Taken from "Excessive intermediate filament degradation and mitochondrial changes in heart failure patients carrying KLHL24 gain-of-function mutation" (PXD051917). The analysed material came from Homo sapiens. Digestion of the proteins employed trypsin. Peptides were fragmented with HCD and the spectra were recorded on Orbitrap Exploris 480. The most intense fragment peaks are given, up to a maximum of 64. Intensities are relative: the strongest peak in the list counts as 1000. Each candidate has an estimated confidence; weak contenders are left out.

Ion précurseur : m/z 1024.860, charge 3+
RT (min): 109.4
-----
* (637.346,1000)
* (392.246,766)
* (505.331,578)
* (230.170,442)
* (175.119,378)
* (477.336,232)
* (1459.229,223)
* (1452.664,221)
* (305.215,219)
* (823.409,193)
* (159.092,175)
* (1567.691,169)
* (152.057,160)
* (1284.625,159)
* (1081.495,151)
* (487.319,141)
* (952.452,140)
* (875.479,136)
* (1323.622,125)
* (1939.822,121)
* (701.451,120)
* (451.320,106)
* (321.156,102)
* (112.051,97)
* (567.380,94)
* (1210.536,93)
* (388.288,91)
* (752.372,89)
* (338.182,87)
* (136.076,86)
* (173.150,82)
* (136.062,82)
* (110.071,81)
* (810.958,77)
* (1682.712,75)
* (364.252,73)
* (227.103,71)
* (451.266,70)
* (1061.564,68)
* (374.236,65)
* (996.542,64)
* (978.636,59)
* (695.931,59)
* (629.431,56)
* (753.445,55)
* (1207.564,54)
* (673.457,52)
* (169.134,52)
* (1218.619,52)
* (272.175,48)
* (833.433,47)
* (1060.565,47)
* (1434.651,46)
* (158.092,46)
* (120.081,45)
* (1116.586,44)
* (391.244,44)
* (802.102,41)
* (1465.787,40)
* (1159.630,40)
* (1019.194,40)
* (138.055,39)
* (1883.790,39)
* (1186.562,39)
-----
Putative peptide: (tmtpro)-SIPVK(tmtpro)GAEDDELEEEADWIYR (99%)
Modifications: a TMTpro tag on the N-terminus and a TMTpro tag on K5; Molecular formula: C124[13C]14H212N28[15N]4O46; Matched intensity: 75%; Bonds covered: 17 of 20
Fragment matches: 637.346 y4, 392.246 b1, 505.331 b2, 175.119 y1, 477.336 a2, 1452.664 y11, 305.215 whole tag, 823.409 y6, 159.092 Imm-W, 1567.691 y12, 1284.625 y19++, 1081.495 y8, 487.319 b2-H2O, 952.452 y7, 875.479 b11++, 1323.622 y10, 1939.822 y16, 701.451 b4, 321.156 y2-NH3, 567.380 b5++, 1210.536 y9, 752.372 y5, 338.182 y2, 136.076 Imm-Y, 810.958 b10++, 1682.712 y13, 364.252 a1, 451.266 y3, 996.542 b13++, 695.931 b8++, 629.431 internal PVK(tmtpro), 753.445 b9++, 673.457 a4, 1218.619 b17++, 1434.651 y11-H2O, 158.092 y1-NH3, 1116.586 b15-H2O++, 1019.194 p-NH3+++, 1186.562 y17++